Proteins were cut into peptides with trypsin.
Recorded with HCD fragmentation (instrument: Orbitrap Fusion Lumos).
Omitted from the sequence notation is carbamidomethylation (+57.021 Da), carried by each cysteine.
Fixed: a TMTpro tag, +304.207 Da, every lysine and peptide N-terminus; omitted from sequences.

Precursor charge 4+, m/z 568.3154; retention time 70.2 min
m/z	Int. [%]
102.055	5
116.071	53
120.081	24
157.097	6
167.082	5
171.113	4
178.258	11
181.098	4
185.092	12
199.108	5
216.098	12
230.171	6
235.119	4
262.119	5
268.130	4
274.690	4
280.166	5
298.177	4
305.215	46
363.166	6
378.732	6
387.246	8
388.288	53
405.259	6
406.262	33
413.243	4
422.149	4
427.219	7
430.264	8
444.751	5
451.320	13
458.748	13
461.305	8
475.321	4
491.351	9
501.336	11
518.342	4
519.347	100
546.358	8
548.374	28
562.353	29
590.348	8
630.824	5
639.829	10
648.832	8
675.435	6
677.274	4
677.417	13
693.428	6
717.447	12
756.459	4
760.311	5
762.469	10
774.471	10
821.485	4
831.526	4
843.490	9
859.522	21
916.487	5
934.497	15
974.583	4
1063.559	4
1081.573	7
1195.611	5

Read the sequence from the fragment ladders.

With a charge of 4+, the precursor at m/z 568.3154 amounts to 2269.232 Da as a neutral molecule.

In the y series, reading runs from the C-terminus and begins at water plus a proton (19.018):
y1 116.071: +97.053 = P
y2 548.374: +432.303 = K(+304.21)
y3 677.417: +129.043 = E
y(n) 974.583: +297.166 = unidentified residues
Beyond the last y ion, up to the whole peptide (MH+): 1295.66 = unidentified residues

b series, reading in from the N-terminus, initial value a proton (1.007):
b1 406.262: +405.255 = T with the terminal +304.21
b2 519.347: +113.085 = L/I
b4 717.447: +198.100 = maybe P + T; order not shown
b5 774.471: +57.024 = G
b6 934.497: +160.026 = C(+57.02)
b7 1081.573: +147.076 = F
b8 1195.611: +114.038 = N

Given the precursor mass, the b ion at 1195.611 and the y ion at 974.583 break bonds that are 101.05 apart: T

Result: TL<198.100>GCFNT<297.166>EKP, incomplete where a mass is shown. L stands for leucine or isoleucine, which have the same mass.

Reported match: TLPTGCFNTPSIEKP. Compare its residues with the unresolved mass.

Gap 198.100 -> PT (198.100)
Gap 297.166 -> PSI (297.169)
The whole peptide comes to 2269.227 Da, against 2269.232 measured.

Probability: 99%
Labelled peaks:
y(1): 116.071
y(2): 548.374
y(2)(2+): 274.690
y(3): 677.417
y(6): 974.583
b(1): 406.262
b(2): 519.347
b(4): 717.447
b(5): 774.471
b(6): 934.497
b(7): 1081.573
b(8): 1195.611
y(5)-H2O: 859.522
y(5)-H2O(2+): 430.264
b(2)-H2O: 501.336
b(5)-H2O: 756.459
b(6)-H2O: 916.487
b(7)-H2O: 1063.559
a(2): 491.351
PS-CO internal: 157.097
PS-H2O internal: 167.082
PT-CO internal: 171.113
PT-H2O internal: 181.098
PS internal: 185.092
PT internal: 199.108
NT internal: 216.098
FN internal: 262.119
PSI-H2O internal: 280.166
PSI internal: 298.177
FNT internal: 363.166
CFN internal: 422.149
PSIE internal: 427.219
EK internal: 562.353
IEK internal: 675.435
PTGCFN internal: 677.274
SIEK internal: 762.469
Imm-E: 102.055
Imm-F: 120.081
cleaved tag: 305.215